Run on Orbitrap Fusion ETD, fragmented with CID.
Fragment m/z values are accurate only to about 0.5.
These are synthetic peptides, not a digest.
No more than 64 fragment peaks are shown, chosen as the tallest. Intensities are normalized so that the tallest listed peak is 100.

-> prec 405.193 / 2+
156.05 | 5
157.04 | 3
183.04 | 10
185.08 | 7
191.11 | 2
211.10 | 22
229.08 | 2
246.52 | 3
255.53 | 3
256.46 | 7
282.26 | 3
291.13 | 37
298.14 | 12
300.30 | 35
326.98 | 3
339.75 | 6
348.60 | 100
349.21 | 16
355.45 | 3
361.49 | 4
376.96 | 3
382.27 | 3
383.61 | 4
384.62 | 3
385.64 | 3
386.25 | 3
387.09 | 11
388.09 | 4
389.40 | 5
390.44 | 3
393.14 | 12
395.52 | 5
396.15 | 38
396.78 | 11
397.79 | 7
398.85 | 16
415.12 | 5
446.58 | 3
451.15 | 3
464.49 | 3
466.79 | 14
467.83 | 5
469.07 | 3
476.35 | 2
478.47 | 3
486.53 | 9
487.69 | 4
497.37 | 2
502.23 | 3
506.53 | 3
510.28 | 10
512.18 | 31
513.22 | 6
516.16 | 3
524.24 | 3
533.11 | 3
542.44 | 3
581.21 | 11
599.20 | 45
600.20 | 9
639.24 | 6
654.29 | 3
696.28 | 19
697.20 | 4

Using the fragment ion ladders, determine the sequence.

With m/z 405.193 and charge 2+, the precursor has a neutral mass of 808.371 Da.

The y ions, taken from the C-terminus, build up from water plus a proton (19.018):
y1 156.05: +137.03 = H
y? 415.12: +259.07 = a gap consistent with C(+57.02) + V, or K/Q + M
y? 512.18: +97.06 = P
y? 599.20: +87.02 = S
y? 696.28: +97.08 = P
Between the last y ion and the whole peptide (MH+): 113.10 = L/I

b ions read from the N-terminal end; the starting point is a proton (1.007):
b2 211.10: +210.09 = a gap consistent with L/I + P
b3 298.14: +87.04 = S
b5 510.28: +212.14 = a gap consistent with D + P, or L/I + V
b7 654.29: +144.01 = a gap consistent with G + S
From the last b ion to the whole peptide (MH+ - H2O): 137.08 = H

The complement of y 415.12 lies 115.01 from b 510.28: D

These steps get as far as LPSPD(144.01 Da)H, leaving the gaps open. Read L as L or I.

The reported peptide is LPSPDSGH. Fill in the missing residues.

The gap of 144.01 is SG, calculated 144.053.
Total: 808.372 Da calculated, 808.371 Da from the precursor.

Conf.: 0.99
Annotated peaks: 156.05 y1 | 415.12 y4 | 512.18 y5 | 599.20 y6 | 300.30 y6++ | 696.28 y7 | 348.60 y7++ | 211.10 b2 | 298.14 b3 | 510.28 b5 | 654.29 b7 | 581.21 y6-H2O | 291.13 y6-H2O++ | 183.04 a2 | 396.15 p-H2O++ | 513.22 y5 13C | 600.20 y6 13C | 697.20 y7 13C